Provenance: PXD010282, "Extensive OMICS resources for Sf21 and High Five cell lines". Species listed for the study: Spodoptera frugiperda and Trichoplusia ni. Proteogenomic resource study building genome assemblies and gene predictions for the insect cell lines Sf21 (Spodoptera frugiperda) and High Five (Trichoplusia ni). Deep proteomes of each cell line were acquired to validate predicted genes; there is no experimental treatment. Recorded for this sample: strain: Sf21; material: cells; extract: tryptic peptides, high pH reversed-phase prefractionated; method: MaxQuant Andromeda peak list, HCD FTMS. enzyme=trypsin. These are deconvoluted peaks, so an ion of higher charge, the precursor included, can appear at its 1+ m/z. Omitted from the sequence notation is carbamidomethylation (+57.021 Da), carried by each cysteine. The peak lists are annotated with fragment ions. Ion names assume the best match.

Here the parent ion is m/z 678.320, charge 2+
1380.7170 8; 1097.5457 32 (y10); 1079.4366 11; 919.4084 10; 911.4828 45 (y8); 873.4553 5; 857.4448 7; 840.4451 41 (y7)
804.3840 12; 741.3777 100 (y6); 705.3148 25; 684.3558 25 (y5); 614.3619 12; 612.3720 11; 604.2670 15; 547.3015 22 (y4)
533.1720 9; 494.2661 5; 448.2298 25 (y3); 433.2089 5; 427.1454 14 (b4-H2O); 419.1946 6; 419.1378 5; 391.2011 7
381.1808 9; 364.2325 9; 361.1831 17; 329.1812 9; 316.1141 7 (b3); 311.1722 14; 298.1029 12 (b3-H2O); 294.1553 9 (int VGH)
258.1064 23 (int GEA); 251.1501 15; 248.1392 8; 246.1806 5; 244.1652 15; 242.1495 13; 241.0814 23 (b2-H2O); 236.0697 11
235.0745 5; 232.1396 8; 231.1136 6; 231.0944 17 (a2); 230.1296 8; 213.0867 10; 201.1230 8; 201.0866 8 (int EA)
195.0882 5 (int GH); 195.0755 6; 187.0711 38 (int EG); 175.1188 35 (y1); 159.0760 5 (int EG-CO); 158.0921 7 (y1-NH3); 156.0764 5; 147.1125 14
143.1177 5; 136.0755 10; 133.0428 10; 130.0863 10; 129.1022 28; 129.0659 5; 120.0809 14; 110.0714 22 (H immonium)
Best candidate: EEGEAVGHVSWR
Assignment confidence: near certain, 99%
Could also be: none
Elemental formula: C58H86N18O20
Explained intensity: 54%
Backbone bonds with an ion: 9 of 11
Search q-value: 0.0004
Measured neutral mass: 1354.625 Da